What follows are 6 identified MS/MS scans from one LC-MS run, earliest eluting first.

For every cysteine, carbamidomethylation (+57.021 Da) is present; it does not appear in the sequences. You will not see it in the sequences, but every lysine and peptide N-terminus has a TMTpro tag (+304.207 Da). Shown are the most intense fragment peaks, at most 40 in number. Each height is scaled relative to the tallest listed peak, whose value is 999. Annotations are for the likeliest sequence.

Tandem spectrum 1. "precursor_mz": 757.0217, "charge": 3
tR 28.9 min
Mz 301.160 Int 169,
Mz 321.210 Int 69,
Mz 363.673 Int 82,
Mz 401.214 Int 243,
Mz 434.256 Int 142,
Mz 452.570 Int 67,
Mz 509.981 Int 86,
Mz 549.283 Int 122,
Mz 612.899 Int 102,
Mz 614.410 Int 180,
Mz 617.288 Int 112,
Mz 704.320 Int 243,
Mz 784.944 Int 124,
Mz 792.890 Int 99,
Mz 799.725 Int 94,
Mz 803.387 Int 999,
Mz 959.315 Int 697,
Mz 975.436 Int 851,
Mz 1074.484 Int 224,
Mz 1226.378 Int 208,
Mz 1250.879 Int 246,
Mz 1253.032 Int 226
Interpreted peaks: 401.214 y3; 434.256 b1; 549.283 b2; 617.288 y5; 704.320 y6; 803.387 y7; 975.436 y9
Suggested sequence: EDRSASSGAEGDVSSEREP, fairly confident, 90%
Monoisotopic mass: 2268.0427 Da | Precursor mass error: +0.3 ppm | Explained intensity: 50% | Bonds covered: 7 of 18 | Order taken from the database: R3-E10, G11-D12, S15-E16, R17-P19

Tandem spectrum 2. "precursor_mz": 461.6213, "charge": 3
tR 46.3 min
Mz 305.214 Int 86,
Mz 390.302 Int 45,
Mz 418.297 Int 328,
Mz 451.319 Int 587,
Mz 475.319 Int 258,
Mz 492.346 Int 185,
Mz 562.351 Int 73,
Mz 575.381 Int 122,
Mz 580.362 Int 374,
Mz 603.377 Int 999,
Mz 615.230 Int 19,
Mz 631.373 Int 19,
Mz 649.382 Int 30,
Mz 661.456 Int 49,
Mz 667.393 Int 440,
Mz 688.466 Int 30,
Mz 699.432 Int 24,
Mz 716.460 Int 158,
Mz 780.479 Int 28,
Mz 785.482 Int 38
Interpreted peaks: 305.214 cleaved tag; 390.302 a1; 418.297 b1; 451.319 y1; 475.319 b2; 562.351 y2-H2O; 575.381 a3; 580.362 y2; 603.377 b3; 649.382 y3-H2O; 667.393 y3; 688.466 a4; 699.432 b4-NH3; 716.460 b4; 780.479 y4; 785.482 b5-H2O
Suggested sequence: IGQLSEK, fairly confident, 90% or LGQLSEK, doubtful, 5%
The sequence fits with Ile and with Leu.
Monoisotopic mass: 1381.8426 Da | Precursor mass error: -0.4 ppm | Explained intensity: 93% | Bonds covered: 6 of 6 | Order taken from the database: none

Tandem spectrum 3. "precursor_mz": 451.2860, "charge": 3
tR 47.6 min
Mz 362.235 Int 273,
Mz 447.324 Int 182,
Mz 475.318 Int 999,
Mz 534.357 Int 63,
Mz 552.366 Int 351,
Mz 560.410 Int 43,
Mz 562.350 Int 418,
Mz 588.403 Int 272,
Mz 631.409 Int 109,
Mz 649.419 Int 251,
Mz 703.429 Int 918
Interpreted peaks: 362.235 b1; 447.324 a2; 475.318 b2; 534.357 y2-H2O; 552.366 y2; 560.410 a3; 588.403 b3; 631.409 y3-H2O; 649.419 y3; 703.429 b4
Suggested sequence: GIIDPTK, confident, 99%
Monoisotopic mass: 1350.8368 Da | Precursor mass error: -0.5 ppm | Explained intensity: 89% | Bonds covered: 5 of 6 | Order taken from the database: T6-K7

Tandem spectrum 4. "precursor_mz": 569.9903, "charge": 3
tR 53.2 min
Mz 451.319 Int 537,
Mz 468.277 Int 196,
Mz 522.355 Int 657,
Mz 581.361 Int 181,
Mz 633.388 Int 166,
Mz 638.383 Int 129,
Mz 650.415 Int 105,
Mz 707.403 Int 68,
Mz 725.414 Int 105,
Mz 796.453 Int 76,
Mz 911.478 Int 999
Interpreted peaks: 451.319 y1; 468.277 b1; 522.355 y2; 581.361 b2; 633.388 y3-NH3; 638.383 b3; 650.415 y3; 707.403 b4-H2O; 725.414 b4; 796.453 b5; 911.478 b6
Suggested sequence: YIGSADFQAK, confident, 99%
Monoisotopic mass: 1706.9489 Da | Precursor mass error: +0.1 ppm | Explained intensity: 100% | Bonds covered: 9 of 9 | Order taken from the database: none

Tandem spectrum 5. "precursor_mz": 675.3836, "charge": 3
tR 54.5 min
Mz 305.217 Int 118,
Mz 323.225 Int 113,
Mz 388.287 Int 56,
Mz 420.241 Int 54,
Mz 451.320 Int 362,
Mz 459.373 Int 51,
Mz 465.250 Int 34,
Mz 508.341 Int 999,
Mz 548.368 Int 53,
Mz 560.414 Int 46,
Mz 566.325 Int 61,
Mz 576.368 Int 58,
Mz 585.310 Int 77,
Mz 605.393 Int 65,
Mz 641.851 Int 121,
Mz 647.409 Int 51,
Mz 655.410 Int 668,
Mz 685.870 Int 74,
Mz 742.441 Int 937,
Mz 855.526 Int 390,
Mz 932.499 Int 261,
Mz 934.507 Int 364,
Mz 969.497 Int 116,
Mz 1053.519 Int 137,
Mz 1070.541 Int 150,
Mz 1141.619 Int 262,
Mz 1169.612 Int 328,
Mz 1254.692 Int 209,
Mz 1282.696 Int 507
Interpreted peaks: 305.217 cleaved tag; 451.320 y1; 508.341 y2; 585.310 b7(2+); 641.851 b8(2+); 655.410 y3; 742.441 y4; 855.526 y5; 969.497 b5; 1053.519 b6-NH3; 1070.541 b6; 1141.619 a7; 1169.612 b7; 1282.696 b8
Suggested sequence: ERSYETVLSFGK, confident, 99%
Monoisotopic mass: 2023.1235 Da | Precursor mass error: +2.7 ppm | Explained intensity: 77% | Bonds covered: 7 of 11 | Order taken from the database: E1-E5

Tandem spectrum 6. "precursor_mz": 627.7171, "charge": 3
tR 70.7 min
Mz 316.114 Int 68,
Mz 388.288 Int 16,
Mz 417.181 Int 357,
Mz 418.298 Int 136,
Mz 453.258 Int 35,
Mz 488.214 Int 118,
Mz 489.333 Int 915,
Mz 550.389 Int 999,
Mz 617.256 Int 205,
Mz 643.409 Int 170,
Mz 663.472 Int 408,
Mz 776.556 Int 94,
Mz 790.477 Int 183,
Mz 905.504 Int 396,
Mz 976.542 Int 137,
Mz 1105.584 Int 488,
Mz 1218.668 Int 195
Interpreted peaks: 316.114 internal-DAE; 418.298 b1; 488.214 internal-PGFDA; 489.333 b2; 550.389 y2; 617.256 internal-PGFDAE; 643.409 b4; 663.472 y3; 776.556 y4; 790.477 b5; 905.504 b6; 976.542 b7; 1105.584 b8; 1218.668 b9
Suggested sequence: LAPGFDAELIVK, confident, 99%
Monoisotopic mass: 1880.1268 Da | Precursor mass error: +1.4 ppm | Explained intensity: 92% | Bonds covered: 9 of 11 | Order taken from the database: P3-G4, V11-K12

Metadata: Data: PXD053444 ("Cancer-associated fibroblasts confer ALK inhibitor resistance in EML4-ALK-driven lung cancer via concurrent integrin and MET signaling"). The sample was sourced from Homo sapiens. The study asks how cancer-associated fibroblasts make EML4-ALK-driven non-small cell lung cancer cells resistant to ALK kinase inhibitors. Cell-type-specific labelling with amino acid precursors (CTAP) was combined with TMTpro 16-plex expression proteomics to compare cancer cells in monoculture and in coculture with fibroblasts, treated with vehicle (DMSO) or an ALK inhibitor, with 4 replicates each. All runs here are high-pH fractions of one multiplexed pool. Sample conditions: run type: fraction series; extract: whole proteome (no phospho-enrichment); tmt channels: vehicle (DMSO) or ALK inhibitor (AL1), monoculture or coculture with fibroblasts, 4 replicates each; fraction: 18. Proteolytic enzyme: trypsin. The spectra were recorded on Q Exactive.